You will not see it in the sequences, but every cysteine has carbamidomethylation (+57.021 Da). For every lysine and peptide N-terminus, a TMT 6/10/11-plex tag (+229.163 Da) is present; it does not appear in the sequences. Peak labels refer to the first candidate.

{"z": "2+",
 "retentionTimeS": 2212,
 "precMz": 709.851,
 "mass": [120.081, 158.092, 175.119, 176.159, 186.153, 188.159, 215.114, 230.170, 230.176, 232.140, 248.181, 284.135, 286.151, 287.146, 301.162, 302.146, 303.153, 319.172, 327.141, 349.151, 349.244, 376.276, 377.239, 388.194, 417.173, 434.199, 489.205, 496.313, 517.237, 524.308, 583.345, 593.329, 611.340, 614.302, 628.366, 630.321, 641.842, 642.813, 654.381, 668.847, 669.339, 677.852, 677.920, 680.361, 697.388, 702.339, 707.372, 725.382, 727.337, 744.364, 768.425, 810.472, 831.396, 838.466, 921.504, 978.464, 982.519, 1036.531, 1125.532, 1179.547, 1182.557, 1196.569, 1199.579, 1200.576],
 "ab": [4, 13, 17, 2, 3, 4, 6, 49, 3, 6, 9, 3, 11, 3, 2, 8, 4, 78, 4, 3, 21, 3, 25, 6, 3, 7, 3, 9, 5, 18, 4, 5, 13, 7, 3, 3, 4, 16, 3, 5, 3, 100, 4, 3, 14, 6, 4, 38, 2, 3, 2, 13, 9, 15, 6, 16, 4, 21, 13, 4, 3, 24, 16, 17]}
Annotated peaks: 175.119: y1 +R, 232.140: y2 +G, 319.172: y3 +S, 434.199: y4 +D, 377.239: b1 +F, 524.308: b2 +F, 611.340: b3 +S, 725.382: b4 +N, 838.466: b5 +L, 158.092: y1-NH3, 215.114: y2-NH3, 301.162: y3-H2O, 302.146: y3-NH3, 417.173: y4-NH3, 517.237: y5-CH4SO, 630.321: y6-CH4SO, 744.364: y7-CH4SO, 831.396: y8-CH4SO, 978.464: y9-CH4SO, 593.329: b3-H2O, 707.372: b4-H2O, 921.504: b6-CH4SO, 1036.531: b7-CH4SO, 349.244: a1, 496.313: a2, 583.345: a3, 697.388: a4, 810.472: a5, 677.852: precursor-CH4SO++, 349.151: int. FSN, 120.081: imm(F), 230.170: tag ion
Best hit: FFSNLM[+15.9949]DSGR, 0.99
Modifications: oxidation on M6; Monoisotopic mass: 1417.6863 Da; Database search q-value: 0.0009; From protein: Phosphoglucomutase-like protein 5 (Pgm5, D3ZVR9); Protein positions: 366-375

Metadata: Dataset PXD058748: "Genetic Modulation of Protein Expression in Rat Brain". Organism of origin: Rattus norvegicus. Recorded for this sample: material: whole brain. The proteins were cleaved with trypsin. Instrument = Orbitrap Fusion; fragmentation = HCD.